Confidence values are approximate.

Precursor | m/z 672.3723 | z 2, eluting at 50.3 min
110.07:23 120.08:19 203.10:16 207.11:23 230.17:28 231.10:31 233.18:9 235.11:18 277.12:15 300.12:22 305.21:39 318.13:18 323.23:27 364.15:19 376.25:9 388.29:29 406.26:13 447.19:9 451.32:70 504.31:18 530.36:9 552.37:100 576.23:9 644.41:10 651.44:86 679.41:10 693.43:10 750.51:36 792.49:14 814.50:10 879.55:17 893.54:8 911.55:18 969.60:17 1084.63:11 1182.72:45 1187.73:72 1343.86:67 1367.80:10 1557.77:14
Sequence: TESFEVVTK(tmtpro), 99%
Mods: a TMTpro tag on K9 | Bonds covered: 7 of 8 | Source protein: Claudin domain containing 1 (Cldnd1, G3V674) | Residues: 196-204 | Organism: Rattus norvegicus
Matched peaks:
451.32 y1
552.37 y2
651.44 y3
750.51 y4
879.55 y5
231.10 b2
318.13 b3
300.12 b3-18
447.19 b4-18
576.23 b5-18
203.10 a2
207.11 int(SF-28)
235.11 int(SF)
277.12 int(FE)
364.15 int(ESF)
120.08 Imm-F
305.21 cleaved tag

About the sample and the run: The analysed material came from Rattus norvegicus. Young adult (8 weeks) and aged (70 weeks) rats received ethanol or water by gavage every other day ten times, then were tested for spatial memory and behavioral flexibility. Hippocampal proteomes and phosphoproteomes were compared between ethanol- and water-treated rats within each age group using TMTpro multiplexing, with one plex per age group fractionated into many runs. The sample: material: hippocampus; time: young adult (8 weeks old at start); tmt mix: ethanol gavage and water gavage rats; fraction: 13. Protease for the digest: trypsin. The experiment used Q Exactive HF as its mass spectrometer.